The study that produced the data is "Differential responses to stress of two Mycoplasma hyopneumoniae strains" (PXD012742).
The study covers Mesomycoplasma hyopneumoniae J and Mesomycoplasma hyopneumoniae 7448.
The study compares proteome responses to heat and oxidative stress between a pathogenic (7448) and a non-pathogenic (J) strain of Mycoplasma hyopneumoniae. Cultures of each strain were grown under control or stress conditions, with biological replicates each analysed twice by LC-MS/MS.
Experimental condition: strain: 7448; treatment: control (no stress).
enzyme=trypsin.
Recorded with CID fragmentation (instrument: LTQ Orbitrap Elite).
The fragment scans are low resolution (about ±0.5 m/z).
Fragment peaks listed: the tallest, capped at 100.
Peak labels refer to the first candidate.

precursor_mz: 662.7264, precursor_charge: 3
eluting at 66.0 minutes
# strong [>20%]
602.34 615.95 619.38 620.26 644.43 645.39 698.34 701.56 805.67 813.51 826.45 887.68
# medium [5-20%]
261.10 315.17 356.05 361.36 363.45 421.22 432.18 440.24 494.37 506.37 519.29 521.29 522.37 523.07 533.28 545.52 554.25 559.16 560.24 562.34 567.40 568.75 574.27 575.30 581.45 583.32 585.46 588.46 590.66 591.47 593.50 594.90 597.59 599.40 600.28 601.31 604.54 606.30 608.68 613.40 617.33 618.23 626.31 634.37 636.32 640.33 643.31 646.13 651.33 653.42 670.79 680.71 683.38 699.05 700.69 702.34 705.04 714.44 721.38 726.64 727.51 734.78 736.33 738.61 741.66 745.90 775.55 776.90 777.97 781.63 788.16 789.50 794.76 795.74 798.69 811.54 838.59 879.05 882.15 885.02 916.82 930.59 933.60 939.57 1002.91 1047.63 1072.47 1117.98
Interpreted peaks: y(11)++ 644.43, b(15)++ 813.51, b(7)+ 698.34, y(16)++ 887.68, y(12)++ 701.56, b(14)++ 777.97, y(10)++ 588.46, y(4)+ 432.18, y(8)+ 933.60, y(9)+ 1047.63, y(14)++ 794.76, y(5)+ 545.52, b(13)++ 721.38, b(8)+ 811.54, b(6)+ 585.46, b(9)+ 939.57
Leading candidate: IVSVGELLQNQFLIALTK
Certainty: 0.99
Modifications: none | Theoretical neutral mass: 1985.1561 Da | Precursor error: +0.6 ppm | Matched intensity: 28% | Precursor neutral mass: 1985.157 Da | Order taken from the database: I1-V2, S3-V4, G5-E6, Q11-L13, L16-K18